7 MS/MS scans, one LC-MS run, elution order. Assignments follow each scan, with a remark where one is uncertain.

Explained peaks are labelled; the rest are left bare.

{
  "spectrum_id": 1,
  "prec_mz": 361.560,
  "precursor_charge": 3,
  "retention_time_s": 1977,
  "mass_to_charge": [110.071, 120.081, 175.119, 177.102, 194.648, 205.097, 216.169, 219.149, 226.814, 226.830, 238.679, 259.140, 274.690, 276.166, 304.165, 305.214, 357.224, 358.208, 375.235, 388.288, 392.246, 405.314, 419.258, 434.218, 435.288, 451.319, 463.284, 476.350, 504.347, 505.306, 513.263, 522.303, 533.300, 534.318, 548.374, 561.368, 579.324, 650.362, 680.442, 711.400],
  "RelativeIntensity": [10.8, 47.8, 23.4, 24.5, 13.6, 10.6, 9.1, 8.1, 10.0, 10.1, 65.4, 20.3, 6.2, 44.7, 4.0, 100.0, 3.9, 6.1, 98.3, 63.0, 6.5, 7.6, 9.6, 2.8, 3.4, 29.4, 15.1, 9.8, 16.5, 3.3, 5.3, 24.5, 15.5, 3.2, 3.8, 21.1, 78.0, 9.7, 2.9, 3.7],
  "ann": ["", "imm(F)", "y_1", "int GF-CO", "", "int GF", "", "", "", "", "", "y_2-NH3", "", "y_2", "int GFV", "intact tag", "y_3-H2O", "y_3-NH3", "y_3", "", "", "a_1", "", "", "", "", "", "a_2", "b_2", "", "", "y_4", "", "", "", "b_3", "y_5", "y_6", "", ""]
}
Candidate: K(tmtpro)AGFVTR [0.98]
Molecular formula: C43[13C]7H84N12[15N]2O12; Source protein: Small ribosomal subunit protein uS9 (rpsI, Q6MQH4); Residues the ladder does not order: none

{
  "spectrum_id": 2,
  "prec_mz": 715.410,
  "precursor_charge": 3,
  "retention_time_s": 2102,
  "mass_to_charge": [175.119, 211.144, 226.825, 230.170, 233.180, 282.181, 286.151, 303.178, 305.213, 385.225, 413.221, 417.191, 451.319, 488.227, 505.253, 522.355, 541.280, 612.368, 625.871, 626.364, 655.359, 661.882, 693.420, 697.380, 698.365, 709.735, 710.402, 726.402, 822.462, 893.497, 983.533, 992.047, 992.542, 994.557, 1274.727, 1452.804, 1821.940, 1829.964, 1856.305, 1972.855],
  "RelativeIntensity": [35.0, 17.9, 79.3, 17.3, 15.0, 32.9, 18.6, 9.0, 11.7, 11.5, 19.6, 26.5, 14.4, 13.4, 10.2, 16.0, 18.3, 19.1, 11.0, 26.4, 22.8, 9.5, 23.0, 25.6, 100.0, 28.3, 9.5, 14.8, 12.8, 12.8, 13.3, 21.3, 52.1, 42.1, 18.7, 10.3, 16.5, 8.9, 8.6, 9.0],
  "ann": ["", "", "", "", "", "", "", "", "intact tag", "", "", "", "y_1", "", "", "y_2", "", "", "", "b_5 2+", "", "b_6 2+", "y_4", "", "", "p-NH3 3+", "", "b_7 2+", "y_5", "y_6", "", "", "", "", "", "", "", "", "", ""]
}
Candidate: (tmtpro)-K(tmtpro)Q(deam)QEQAEGNAK(tmtpro) [0.35]; alternatively (tmtpro)-K(tmtpro)QQEQ(deam)AEGNAK(tmtpro) [0.35]; alternatively (tmtpro)-K(tmtpro)QQ(deam)EQAEGNAK(tmtpro) [0.30]
Source protein: Peptidyl-prolyl cis-trans isomerase (fkpA, Q6MK44)

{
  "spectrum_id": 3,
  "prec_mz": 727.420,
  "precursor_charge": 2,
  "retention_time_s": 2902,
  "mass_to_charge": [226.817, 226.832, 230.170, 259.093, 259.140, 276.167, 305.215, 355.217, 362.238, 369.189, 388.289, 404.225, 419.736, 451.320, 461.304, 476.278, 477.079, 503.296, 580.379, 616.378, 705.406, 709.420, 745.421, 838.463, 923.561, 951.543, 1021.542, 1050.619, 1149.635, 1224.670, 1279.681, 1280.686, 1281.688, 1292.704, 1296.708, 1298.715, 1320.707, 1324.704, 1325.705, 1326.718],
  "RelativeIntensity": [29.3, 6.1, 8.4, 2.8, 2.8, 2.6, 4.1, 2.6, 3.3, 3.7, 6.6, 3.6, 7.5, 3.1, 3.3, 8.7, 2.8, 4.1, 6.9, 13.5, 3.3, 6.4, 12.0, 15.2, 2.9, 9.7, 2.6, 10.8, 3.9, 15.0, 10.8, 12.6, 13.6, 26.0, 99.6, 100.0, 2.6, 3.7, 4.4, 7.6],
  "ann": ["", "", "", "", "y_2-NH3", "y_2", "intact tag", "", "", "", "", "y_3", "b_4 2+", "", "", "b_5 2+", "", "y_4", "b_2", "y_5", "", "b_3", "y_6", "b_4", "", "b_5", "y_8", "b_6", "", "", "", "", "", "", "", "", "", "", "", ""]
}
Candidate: K(tmtpro)FEELVQTR [0.90]
Molecular formula: C59[13C]7H109N15[15N]2O19; Residues the ladder does not order: T8-R9

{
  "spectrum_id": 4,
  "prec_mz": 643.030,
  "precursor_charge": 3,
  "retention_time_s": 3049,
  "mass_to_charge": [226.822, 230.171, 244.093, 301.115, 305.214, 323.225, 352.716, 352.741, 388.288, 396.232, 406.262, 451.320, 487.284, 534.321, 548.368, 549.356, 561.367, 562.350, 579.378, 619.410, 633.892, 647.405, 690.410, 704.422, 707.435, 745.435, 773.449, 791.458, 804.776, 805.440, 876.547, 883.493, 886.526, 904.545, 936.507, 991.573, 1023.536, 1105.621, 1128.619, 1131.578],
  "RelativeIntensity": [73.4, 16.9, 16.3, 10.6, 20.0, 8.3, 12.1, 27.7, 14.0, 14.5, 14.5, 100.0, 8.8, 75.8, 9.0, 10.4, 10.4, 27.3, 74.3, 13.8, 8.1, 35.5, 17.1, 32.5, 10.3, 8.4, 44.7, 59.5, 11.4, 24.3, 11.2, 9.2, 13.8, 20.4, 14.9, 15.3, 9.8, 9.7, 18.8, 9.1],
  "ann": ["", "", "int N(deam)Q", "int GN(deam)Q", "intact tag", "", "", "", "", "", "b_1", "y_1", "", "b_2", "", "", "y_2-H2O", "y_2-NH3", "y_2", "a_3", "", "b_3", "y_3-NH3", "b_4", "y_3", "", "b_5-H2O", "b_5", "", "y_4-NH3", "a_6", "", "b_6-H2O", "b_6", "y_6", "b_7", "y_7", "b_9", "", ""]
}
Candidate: (tmtpro)-TQIGSLSGGN(deam)QQK(tmtpro) [0.90]; alternatively (tmtpro)-TQIGSLSGGNQ(deam)QK(tmtpro) [0.05]
Molecular formula: C69[13C]14H141N19[15N]4O28; Residues the ladder does not order: none

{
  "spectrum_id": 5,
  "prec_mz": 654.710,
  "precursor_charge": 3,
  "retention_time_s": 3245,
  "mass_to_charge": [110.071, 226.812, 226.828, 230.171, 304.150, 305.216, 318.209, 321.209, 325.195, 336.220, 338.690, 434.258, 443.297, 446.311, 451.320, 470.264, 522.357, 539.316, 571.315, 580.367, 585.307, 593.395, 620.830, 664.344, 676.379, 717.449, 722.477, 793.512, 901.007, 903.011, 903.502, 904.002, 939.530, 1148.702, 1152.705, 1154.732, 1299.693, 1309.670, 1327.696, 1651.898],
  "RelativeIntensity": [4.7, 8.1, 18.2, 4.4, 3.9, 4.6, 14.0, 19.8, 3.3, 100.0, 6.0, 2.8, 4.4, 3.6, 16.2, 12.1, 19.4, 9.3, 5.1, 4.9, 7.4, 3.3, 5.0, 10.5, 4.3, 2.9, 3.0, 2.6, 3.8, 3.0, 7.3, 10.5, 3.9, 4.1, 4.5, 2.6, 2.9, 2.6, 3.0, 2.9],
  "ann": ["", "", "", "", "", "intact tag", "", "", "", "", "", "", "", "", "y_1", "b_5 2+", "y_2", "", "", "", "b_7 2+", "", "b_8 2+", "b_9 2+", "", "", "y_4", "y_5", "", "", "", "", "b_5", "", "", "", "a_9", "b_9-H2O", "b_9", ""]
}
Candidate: (tmtpro)-RLSYDTEASIAK(tmtpro) [0.99]
Molecular formula: C74[13C]14H146N18[15N]4O27; Residues the ladder does not order: R1-D5, T6-E7

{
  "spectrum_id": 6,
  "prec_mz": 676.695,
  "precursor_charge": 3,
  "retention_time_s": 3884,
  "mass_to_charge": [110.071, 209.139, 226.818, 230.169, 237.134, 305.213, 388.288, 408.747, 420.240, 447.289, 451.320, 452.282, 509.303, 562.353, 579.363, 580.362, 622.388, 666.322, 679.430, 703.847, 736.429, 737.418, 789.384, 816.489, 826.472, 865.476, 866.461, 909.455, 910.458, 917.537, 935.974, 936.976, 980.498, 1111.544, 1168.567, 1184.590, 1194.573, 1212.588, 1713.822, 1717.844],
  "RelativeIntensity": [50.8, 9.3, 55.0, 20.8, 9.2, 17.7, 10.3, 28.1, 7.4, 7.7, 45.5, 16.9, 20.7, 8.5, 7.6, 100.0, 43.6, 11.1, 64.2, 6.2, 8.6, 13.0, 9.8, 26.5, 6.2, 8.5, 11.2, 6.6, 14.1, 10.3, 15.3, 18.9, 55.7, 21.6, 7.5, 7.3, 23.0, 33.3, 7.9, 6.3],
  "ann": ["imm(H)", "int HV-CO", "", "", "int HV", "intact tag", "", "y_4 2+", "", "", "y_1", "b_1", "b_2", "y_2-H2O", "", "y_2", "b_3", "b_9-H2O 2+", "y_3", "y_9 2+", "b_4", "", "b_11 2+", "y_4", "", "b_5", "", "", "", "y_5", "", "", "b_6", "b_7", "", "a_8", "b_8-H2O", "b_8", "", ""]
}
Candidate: (tmtpro)-FGINEN(deam)MTHVEK(tmtpro) [0.70]; alternatively (tmtpro)-FGIN(deam)ENMTHVEK(tmtpro) [0.25]

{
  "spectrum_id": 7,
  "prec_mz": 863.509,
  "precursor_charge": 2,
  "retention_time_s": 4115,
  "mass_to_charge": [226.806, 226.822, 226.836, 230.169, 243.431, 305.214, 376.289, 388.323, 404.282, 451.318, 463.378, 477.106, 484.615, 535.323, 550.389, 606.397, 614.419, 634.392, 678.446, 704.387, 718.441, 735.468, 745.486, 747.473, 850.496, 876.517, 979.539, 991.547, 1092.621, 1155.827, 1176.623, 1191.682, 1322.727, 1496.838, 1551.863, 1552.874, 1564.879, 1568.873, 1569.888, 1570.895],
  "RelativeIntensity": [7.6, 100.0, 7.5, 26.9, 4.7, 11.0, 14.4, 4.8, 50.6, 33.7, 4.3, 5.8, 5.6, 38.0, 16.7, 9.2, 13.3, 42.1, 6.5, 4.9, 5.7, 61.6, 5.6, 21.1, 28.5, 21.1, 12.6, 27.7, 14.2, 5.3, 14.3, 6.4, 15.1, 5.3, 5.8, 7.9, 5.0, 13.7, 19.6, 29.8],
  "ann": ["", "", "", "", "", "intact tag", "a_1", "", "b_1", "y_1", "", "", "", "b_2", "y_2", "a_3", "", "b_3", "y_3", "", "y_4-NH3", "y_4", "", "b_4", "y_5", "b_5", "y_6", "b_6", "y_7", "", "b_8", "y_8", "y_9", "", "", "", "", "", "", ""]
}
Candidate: (tmtpro)-VMVLEN(deam)GQVK(tmtpro) [0.99]
Molecular formula: C64[13C]14H134N14[15N]4O22S; Residues the ladder does not order: none

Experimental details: Enzyme: trypsin. The mass spectrometer used for acquisition was Orbitrap Fusion Lumos.